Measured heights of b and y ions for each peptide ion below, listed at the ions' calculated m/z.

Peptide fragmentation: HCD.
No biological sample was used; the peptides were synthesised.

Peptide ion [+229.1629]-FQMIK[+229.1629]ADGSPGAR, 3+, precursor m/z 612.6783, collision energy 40
175.119 [49] = y1, 246.156 [2] = y2, 377.239 [24] = b1, 400.230 [20] = y4, 487.262 [4] = y5,
505.297 [32] = b2, 544.284 [100] = y6, 553.843 [12] = b5^2+, 589.362 [3] = b6^2+, 600.849 [6] = y10^2+,
636.338 [23] = b3, 646.875 [31] = b7^2+, 659.311 [10] = y7, 666.369 [6] = y11^2+, 675.386 [13] = b8^2+,
718.902 [15] = b9^2+, 730.348 [14] = y8, 749.422 [12] = b4, 795.939 [6] = b11^2+, 831.458 [10] = b12^2+,
1087.606 [4] = y9

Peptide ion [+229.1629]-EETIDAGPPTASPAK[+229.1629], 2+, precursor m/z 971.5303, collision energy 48
359.213 [72] = b1, 376.276 [53] = y1, 447.313 [14] = y2, 488.255 [91] = b2, 544.366 [62] = y3,
589.303 [64] = b3, 631.398 [22] = y4, 702.387 [16] = b4, 817.414 [100] = b5, 888.451 [17] = b6,
900.535 [5] = y7, 945.473 [21] = b7, 997.588 [4] = y8

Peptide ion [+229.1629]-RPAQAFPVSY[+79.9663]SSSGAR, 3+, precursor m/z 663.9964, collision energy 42
175.119 [70] = y1, 193.639 [4] = b1^2+, 246.156 [11] = y2, 277.684 [18] = b3^2+, 303.178 [21] = y3,
341.714 [87] = b4^2+, 377.232 [88] = b5^2+, 386.271 [31] = b1, 390.210 [21] = y4, 450.766 [100] = b6^2+,
477.242 [19] = y5, 499.293 [52] = b7^2+, 545.732 [11] = y10^2+, 548.827 [26] = b8^2+, 554.361 [14] = b3,
564.274 [36] = y6, 592.343 [19] = b9^2+, 682.420 [30] = b4, 713.858 [3] = b10^2+, 753.457 [46] = b5,
807.303 [18] = y7, 894.335 [89] = y8, 900.525 [42] = b6, 993.404 [38] = y9, 1090.456 [59] = y10,
1096.646 [4] = b8, 1237.525 [4] = y11, 1308.562 [4] = y12

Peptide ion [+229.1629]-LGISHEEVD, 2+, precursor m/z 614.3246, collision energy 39
134.045 [4] = y1, 233.113 [5] = y2, 343.254 [5] = b1, 369.229 [69] = b5^2+, 400.276 [14] = b2,
433.750 [100] = b6^2+, 498.272 [74] = b7^2+, 513.360 [29] = b3, 547.806 [4] = b8^2+, 600.392 [93] = b4,
737.451 [14] = b5, 866.493 [4] = b6, 995.536 [1] = b7

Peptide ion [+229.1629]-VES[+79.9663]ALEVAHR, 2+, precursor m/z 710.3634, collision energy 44
175.119 [100] = y1, 312.178 [16] = y2, 329.239 [36] = b1, 383.215 [11] = y3, 458.281 [28] = b2,
482.283 [25] = y4, 611.326 [7] = y5, 724.410 [3] = y6, 795.447 [5] = y7, 938.443 [2] = b6

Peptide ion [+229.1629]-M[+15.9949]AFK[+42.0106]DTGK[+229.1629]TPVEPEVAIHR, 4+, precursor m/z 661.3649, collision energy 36
175.119 [24] = y1, 312.178 [13] = y2, 377.206 [7] = b1, 383.212 [9] = b4^2+, 411.235 [35] = y7^2+,
425.262 [17] = y3, 440.725 [3] = b5^2+, 448.243 [12] = b2, 491.249 [5] = b6^2+, 496.299 [50] = y4,
595.367 [40] = y5, 698.389 [20] = b8^2+, 724.410 [32] = y6, 732.406 [7] = y17^3+, 748.913 [35] = b9^2+,
765.417 [10] = b4, 821.463 [100] = y7, 831.480 [6] = y13^2+, 846.973 [12] = b11^2+, 911.495 [21] = b12^2+,
939.518 [5] = y15^2+, 950.505 [21] = y8, 1146.627 [10] = y10

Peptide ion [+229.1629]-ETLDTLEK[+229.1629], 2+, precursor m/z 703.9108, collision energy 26
359.213 [28] = b1, 376.276 [36] = y1, 460.260 [13] = b2, 505.318 [18] = y2, 573.345 [16] = b3,
618.402 [13] = y3, 688.371 [100] = b4, 719.450 [96] = y4, 789.419 [9] = b5, 834.477 [26] = y5,
902.503 [11] = b6, 947.561 [8] = y6, 1031.546 [30] = b7, 1048.609 [30] = y7

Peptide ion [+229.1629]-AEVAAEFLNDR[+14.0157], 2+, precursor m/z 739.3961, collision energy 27
189.135 [100] = y1, 301.207 [25] = b1, 304.162 [2] = y2, 418.204 [2] = y3, 430.250 [41] = b2,
529.318 [25] = b3, 531.289 [4] = y4, 600.355 [21] = b4, 671.393 [15] = b5, 678.357 [27] = y5,
800.435 [34] = b6, 807.400 [8] = y6, 878.437 [12] = y7, 947.504 [14] = b7, 949.474 [22] = y8,
1048.542 [15] = y9, 1060.588 [11] = b8, 1174.631 [4] = b9, 1177.585 [13] = y10, 1289.657 [46] = b10

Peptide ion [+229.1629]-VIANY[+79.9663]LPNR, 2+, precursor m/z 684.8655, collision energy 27
175.119 [38] = y1, 289.162 [4] = y2, 329.239 [100] = b1, 386.215 [40] = y3, 442.323 [59] = b2,
499.299 [11] = y4, 513.360 [25] = b3, 627.403 [9] = b4, 742.328 [10] = y5, 856.371 [11] = y6,
870.432 [14] = b5, 927.408 [49] = y7, 983.516 [58] = b6, 1040.492 [65] = y8, 1194.612 [24] = b8

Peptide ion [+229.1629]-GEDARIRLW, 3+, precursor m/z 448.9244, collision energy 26
205.097 [1] = y1, 407.756 [100] = y6^2+, 416.234 [2] = b2, 531.261 [56] = b3, 587.366 [2] = y4

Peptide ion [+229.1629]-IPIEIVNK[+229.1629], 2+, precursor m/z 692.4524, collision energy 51
343.254 [100] = b1, 376.276 [49] = y1, 440.307 [12] = b2, 490.319 [57] = y2, 553.391 [9] = b3,
589.387 [33] = y3, 682.434 [18] = b4, 702.471 [12] = y4, 795.518 [1] = b5, 831.514 [6] = y5,
944.598 [2] = y6

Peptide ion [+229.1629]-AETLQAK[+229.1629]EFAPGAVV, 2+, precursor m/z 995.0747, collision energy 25
301.207 [3] = b1, 430.250 [6] = b2, 442.266 [56] = y5, 513.303 [8] = y6, 531.298 [3] = b3,
600.871 [4] = b7^2+, 644.382 [5] = b4, 665.393 [8] = b8^2+, 738.927 [21] = b9^2+, 772.440 [6] = b5,
774.445 [100] = b10^2+, 822.972 [4] = b11^2+, 843.477 [3] = b6, 851.482 [9] = b12^2+, 887.001 [48] = b13^2+,
936.535 [93] = b14^2+, 1217.709 [3] = y10, 1329.778 [5] = b8, 1345.768 [4] = y11, 1476.846 [5] = b9,
1547.883 [26] = b10, 1559.899 [2] = y13